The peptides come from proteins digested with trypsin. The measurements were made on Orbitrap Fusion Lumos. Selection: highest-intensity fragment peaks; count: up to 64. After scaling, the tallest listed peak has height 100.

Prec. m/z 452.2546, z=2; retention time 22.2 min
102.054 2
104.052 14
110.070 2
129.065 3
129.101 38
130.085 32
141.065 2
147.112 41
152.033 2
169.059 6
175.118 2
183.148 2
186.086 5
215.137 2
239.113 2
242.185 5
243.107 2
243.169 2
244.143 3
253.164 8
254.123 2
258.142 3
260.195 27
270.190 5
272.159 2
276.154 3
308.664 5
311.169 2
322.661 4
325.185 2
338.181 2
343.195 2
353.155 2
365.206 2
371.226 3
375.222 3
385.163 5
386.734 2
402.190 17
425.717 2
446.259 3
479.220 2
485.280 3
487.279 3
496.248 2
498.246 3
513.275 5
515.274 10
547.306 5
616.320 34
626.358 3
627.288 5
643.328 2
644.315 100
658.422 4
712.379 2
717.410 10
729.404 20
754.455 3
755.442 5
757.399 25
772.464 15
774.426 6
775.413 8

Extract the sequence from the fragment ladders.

Precursor m/z = 452.2546, charge = 2+, neutral mass = 902.495 Da.

y series, C-terminal residue first, counted from water plus a proton (19.018):
y1 147.112: +128.094 = K
y2 260.195: +113.083 = L/I
y? 658.422: +398.227 = a gap (residues unknown)
y? 772.464: +114.042 = N
Going from the last y ion to the whole peptide (MH+): 131.04 = M

Reading from the N-terminal end, the b series starts at a proton (1.007):
b? 402.190: +401.183 = a gap (residues unknown)
b? 515.274: +113.084 = L/I
b? 644.315: +129.041 = E
b? 757.399: +113.084 = L/I
Whole peptide (MH+, less water) minus the last b ion: 128.09 = K

Joining the ladders at b 402.190 and y 658.422: 156.10 = R

Matched peptide: MNRLELK. Calculated mass: 902.501 Da. Note that the steps do not separate L from I.

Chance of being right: 0.99
Fragment annotation: immonium E = 102.054, immonium M = 104.052, y1-H2O = 129.101, y1-NH3 = 130.085, y1 = 147.112, y2-H2O = 242.185, y2-NH3 = 243.169, b4++ = 258.142, y2 = 260.195, RL internal = 270.190, b5++ = 322.661, y3-H2O = 371.226, b3-NH3 = 385.163, y6++ = 386.734, b3 = 402.190, a4 = 487.279, b4-NH3 = 498.246, NRLE internal = 513.275, b4 = 515.274, a5 = 616.320, b5-NH3 = 627.288, b5 = 644.315, y5 = 658.422, a6 = 729.404, y6-H2O = 754.455, y6-NH3 = 755.442, b6 = 757.399, y6 = 772.464